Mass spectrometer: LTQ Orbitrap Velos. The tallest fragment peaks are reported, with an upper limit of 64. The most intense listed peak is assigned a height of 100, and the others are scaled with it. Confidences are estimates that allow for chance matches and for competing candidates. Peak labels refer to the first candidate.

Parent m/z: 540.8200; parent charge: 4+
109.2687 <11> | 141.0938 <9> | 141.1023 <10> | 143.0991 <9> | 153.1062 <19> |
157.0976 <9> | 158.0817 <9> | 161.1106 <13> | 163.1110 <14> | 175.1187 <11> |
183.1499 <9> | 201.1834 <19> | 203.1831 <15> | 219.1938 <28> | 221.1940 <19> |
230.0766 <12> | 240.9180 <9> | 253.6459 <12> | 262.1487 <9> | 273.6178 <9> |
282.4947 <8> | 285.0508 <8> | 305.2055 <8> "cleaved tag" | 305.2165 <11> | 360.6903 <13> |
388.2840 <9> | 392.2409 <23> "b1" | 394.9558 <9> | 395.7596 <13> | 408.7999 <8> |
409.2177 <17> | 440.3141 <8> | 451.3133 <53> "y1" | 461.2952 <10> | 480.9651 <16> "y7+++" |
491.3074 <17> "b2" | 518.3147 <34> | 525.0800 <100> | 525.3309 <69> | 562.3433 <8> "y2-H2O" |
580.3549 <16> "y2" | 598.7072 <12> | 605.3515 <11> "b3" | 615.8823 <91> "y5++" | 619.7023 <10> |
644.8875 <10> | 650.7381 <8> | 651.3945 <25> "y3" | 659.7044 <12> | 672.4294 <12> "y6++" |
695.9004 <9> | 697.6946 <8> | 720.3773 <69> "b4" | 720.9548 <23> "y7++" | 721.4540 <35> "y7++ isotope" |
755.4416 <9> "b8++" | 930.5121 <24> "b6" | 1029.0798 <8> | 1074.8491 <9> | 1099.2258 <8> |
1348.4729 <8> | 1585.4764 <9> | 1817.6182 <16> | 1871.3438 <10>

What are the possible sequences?
[iTRAQ8plex]-SVNDPLFK[iTRAQ8plex]AEK[iTRAQ8plex] (confidence 99%)